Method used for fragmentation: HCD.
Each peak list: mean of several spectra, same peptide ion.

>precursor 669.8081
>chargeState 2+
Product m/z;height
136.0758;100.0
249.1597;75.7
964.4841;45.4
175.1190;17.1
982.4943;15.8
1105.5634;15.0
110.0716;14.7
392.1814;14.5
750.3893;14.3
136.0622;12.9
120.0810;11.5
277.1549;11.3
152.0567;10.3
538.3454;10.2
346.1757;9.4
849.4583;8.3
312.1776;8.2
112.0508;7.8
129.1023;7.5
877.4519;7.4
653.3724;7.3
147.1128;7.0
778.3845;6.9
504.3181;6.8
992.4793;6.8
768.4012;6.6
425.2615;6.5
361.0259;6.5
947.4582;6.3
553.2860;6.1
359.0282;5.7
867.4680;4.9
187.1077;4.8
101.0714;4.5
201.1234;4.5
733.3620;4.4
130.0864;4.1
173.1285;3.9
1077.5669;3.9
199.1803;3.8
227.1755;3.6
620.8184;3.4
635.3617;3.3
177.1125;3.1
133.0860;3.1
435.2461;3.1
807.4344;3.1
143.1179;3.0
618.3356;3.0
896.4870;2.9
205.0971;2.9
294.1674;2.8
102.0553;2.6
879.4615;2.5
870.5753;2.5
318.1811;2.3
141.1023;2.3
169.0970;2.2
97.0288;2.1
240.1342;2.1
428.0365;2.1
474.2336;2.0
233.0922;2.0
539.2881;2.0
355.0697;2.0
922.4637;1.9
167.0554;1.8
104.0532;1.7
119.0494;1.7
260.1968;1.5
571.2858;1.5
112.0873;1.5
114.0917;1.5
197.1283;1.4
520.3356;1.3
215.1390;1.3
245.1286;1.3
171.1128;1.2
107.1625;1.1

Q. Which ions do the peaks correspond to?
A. immonium H = 110.0716, immonium R-NH3 = 112.0873, immonium Y = 136.0758, y1 = 175.1190, internal LL-CO = 199.1803, internal LL = 227.1755, y2-H2O = 294.1674, y2 = 312.1776, y5-H2O++ = 318.1811, y3 = 425.2615, y4-H2O = 520.3356, y4 = 538.3454, y9-H2O++ = 539.2881, p-H3PO4++ = 620.8184, y5-H2O = 635.3617, y5 = 653.3724, y6-H2O = 750.3893, y6 = 768.4012, y7-H2O = 849.4583, y7 = 867.4680, y8-H2O = 964.4841, y8 = 982.4943, y9-H2O = 1077.5669

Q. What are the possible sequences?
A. Y[Phospho]IDVDDLLHR [99%]